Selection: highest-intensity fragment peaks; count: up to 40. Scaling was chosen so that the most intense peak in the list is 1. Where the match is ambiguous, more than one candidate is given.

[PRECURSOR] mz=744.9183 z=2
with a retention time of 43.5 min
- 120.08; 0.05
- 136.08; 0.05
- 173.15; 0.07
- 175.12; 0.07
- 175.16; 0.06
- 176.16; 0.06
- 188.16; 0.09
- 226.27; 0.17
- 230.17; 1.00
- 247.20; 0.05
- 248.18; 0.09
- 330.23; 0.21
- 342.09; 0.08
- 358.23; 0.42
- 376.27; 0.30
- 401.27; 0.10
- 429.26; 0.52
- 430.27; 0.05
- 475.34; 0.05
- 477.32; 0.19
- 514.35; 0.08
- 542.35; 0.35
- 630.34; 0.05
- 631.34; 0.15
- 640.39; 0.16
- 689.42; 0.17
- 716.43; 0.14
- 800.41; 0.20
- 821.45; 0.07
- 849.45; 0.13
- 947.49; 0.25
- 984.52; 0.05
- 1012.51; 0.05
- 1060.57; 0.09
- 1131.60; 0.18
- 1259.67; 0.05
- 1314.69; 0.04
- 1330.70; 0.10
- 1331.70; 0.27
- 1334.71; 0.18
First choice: (+229.16)-QAIFC(+57.02)YTK(+229.16) (very high)
Mods: a TMT 6/10/11-plex tag on the N-terminus, carbamidomethylation on C5 and a TMT 6/10/11-plex tag on K8; Monoisotopic mass: 1487.8212 Da; Precursor error: +0.6 ppm; Explained intensity: 72%; Backbone bonds with an ion: 7 of 7; From protein: General transcription factor 3C polypeptide 3 (GTF3C3, Q9Y5Q9); Location: 235-242; Taxon: Homo sapiens; Order taken from the database: none
Fragment annotation:
376.27: y1
477.32: y2
640.39: y3
800.41: y4
947.49: y5
1060.57: y6
1131.60: y7
358.23: b1
429.26: b2
542.35: b3
689.42: b4
849.45: b5
1012.51: b6
330.23: a1
401.27: a2
514.35: a3
821.45: a5
984.52: a6
120.08: imm F
136.08: imm Y
230.17: intact tag

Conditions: Sample: Homo sapiens. Conditions of this sample: strain: SaOS-2; material: osteosarcoma cells; tmt mix: MST4 overexpression and empty vector control, three replicates each. Digested with trypsin. MS instrument: Orbitrap Fusion | fragmentation: HCD.